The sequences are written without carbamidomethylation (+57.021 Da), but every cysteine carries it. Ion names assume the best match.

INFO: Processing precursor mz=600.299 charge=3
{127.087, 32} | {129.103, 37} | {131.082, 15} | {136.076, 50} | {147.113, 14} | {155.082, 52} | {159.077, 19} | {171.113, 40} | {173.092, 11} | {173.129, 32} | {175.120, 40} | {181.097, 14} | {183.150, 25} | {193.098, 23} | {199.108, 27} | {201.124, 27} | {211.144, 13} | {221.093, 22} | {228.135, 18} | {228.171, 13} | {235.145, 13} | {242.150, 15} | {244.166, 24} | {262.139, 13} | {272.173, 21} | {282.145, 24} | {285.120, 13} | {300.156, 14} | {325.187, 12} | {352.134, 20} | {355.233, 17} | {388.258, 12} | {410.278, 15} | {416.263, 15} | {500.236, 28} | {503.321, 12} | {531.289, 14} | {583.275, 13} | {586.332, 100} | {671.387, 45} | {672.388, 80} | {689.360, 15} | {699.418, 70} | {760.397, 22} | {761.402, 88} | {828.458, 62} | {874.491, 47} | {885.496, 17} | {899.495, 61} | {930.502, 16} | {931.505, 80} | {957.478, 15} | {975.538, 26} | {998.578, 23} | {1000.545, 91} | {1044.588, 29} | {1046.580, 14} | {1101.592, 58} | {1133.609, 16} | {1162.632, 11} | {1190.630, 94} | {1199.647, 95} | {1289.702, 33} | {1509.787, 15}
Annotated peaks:
mz,ion
147.113,y1+ +K
262.139,y2+ +D
503.321,y4+ +LK
761.402,y6+ +EE
874.491,y7+ +I
975.538,y8+ +T
1046.580,y9+ +A
1133.609,y10+ +S
1190.630,y11+ +G
1289.702,y12+ +V
1509.787,y14+ +GY
159.077,b2+ +AS
129.103,y1-H2O+
131.082,a2+
352.134,internal-MGY
136.076,Imm-Y
Assignment: ASMGYVGSATIEELKDK - 99%
Modified residues: none
Elemental formula: C77H127N19O28S
Explained intensity: 25%
Cleavages seen: 12 of 16
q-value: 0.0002
From protein: Inosine-5'-monophosphate dehydrogenase (guaB2, A0ABY3Z4R1)
Organism: Streptomyces rimosus
Measured neutral mass: 1797.875 Da
Residues the ladder does not order: A1-S2, G4-Y5, L14-K15

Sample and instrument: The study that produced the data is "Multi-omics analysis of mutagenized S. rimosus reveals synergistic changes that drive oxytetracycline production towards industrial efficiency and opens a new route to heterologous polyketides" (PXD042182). This one is from Streptomyces rimosus subsp. rimosus. The sample: material: cells. The digesting enzyme was trypsin. Measurements were performed with Q Exactive HF as the instrument. Fragments with a clear isotope pattern were recalculated as singly charged ions.